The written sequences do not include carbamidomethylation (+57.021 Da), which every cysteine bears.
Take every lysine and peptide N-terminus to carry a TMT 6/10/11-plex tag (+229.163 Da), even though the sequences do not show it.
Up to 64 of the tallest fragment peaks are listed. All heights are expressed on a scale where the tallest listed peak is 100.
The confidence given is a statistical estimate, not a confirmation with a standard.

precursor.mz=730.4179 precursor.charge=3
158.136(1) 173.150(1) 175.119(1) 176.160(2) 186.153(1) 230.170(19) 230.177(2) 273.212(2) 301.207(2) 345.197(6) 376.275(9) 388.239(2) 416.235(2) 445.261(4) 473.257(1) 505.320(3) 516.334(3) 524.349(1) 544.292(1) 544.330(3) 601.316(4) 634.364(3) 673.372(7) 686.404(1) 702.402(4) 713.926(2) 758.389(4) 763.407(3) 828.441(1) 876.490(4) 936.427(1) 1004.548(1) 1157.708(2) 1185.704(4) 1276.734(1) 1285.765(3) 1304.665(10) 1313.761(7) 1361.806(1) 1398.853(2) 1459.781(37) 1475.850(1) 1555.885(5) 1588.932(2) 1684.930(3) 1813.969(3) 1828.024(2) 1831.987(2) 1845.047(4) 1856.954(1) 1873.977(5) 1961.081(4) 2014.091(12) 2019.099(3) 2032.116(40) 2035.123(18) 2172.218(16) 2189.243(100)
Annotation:
376.28 y1
505.32 y2
634.36 y3
763.41 y4
876.49 y5
1004.55 y6
1361.81 y7
1475.85 y8
1588.93 y9
1845.05 y11
345.20 b1
473.26 b2
601.32 b3
828.44 b5
1185.70 b6
1313.76 b7
713.93 b8^2
1555.89 b9
1684.93 b10
1813.97 b11
1828.02 y11-NH3
445.26 a2
1157.71 a6
1285.77 a7
2189.24 precursor
230.17 whole tag
Candidate: DQQLNKQLEEEK 99%
Modifications: only the fixed ones; Formula: C86[13C]12H164N21[15N]3O31; Calculated monoisotopic mass: 2188.2308 Da; Share of listed intensity explained: 51%; Taxon: Homo sapiens

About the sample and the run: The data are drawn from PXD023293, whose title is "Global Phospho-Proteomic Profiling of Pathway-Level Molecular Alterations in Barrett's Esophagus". Source species: Homo sapiens. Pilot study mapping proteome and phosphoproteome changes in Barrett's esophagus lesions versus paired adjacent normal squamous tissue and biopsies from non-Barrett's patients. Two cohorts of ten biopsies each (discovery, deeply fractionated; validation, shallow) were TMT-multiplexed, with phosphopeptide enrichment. Experimental condition: material: esophageal biopsy; multiplexed: Barrett's esophagus, paired adjacent normal and non-Barrett's control biopsies. Proteins were cut into peptides with trypsin. Analysis was carried out on Q Exactive HF-X. Charge deconvolution was applied to those fragments whose charge was readable.